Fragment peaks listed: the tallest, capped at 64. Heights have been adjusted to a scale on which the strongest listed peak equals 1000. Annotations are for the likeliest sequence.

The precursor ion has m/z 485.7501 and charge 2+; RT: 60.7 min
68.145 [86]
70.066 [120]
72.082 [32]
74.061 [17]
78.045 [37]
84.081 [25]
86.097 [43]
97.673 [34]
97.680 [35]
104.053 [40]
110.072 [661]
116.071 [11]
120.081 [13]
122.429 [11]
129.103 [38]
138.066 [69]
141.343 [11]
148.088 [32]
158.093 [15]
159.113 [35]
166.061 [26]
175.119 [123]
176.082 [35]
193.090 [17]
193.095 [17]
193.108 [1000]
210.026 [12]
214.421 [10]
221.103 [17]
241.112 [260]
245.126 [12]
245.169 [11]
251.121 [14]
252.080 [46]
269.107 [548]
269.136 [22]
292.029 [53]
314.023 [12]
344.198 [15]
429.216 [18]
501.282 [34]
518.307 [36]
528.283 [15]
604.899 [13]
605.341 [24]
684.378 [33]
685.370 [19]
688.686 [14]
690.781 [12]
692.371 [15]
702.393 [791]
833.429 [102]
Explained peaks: {"70.066": "imm P", "72.082": "imm V", "104.053": "imm M", "110.072": "imm H", "120.081": "imm F", "158.093": "y1-NH3", "175.119": "y1", "241.112": "a2", "245.126": "internal PF", "269.107": "b2", "344.198": "internal PFV", "429.216": "internal PSPF", "501.282": "y4-NH3", "518.307": "y4", "528.283": "internal PSPFV", "605.341": "y5", "684.378": "y6-H2O", "685.370": "y6-NH3", "702.393": "y6", "833.429": "y7"}
Match: HMPSPFVR, very strong, 99%
Calculated mass: 969.4855 Da
Precursor error: +0.2 ppm
Bonds covered: 5 of 7
Protein: Uncharacterized protein (LtaPh_1405900, A0A640KBM2)
Protein's organism: Leishmania tarentolae

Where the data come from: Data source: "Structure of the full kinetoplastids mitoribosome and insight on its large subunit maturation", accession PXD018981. Species in the dataset: Leishmania tarentolae and Trypanosoma cruzi cruzi. Digestion enzyme: trypsin. Precursors were fragmented using HCD; instrument: Q Exactive.